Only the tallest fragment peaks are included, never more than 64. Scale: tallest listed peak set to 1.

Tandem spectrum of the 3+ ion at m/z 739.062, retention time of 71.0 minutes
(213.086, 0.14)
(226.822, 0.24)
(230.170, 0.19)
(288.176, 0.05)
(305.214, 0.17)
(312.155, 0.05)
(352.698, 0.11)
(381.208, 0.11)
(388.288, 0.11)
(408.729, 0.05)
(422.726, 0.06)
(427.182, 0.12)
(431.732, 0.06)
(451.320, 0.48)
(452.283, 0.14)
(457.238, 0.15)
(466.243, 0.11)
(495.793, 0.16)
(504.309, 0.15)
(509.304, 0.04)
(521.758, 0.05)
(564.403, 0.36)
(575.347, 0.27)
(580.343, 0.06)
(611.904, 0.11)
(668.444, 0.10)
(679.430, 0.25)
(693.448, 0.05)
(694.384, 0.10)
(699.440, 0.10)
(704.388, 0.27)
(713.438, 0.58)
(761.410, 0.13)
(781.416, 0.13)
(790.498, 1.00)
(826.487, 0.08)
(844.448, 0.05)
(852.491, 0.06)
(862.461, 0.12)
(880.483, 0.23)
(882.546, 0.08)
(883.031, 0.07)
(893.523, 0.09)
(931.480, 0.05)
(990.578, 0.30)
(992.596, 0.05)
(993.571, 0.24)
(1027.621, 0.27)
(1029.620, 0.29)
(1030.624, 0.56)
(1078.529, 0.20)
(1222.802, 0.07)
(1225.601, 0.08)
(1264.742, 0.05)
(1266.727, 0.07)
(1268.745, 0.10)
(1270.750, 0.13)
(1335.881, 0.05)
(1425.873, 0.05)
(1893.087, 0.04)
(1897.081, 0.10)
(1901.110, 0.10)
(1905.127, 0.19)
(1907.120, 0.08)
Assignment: [TMTpro]-GAAAEGTSEFPDVDLK[TMTpro]
Match probability: 99%
Modifications: a TMTpro tag on the N-terminus and a TMTpro tag on K16; Molecular formula: C85[13C]14H157N19[15N]4O33; Calculated mass: 2214.1665 Da; Matched intensity: 33%; Protein match: Protein containing CheY-like receiver (Bd2469, Q6MKD1); Measured neutral mass: 2214.164 Da; Order taken from the database: G1-A3, S8-E9, D12-V13
What each peak is: y1 = 451.320 | y2 = 564.403 | y3 = 679.430 | y5 = 893.523 | y6 = 990.578 | y6++ = 495.793 | b3 = 504.309 | b4 = 575.347 | b5 = 704.388 | b6 = 761.410 | b7 = 862.461 | b9 = 1078.529 | b10 = 1225.601 | b7-H2O = 844.448 | b8-H2O = 931.480 | PDV internal = 312.155 | PDVD internal = 427.182 | cleaved tag = 305.214

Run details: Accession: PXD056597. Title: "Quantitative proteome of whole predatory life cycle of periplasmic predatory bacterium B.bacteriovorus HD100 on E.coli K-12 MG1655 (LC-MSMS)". Sampled organism(s): Bdellovibrio bacteriovorus HD100. Sample details: strain: HD100 and K-12 MG1655; material: cell pellet; genotype: wild type; medium: Ca/HEPES buffer. Digestion: trypsin. The peptides were measured on Orbitrap Fusion Lumos.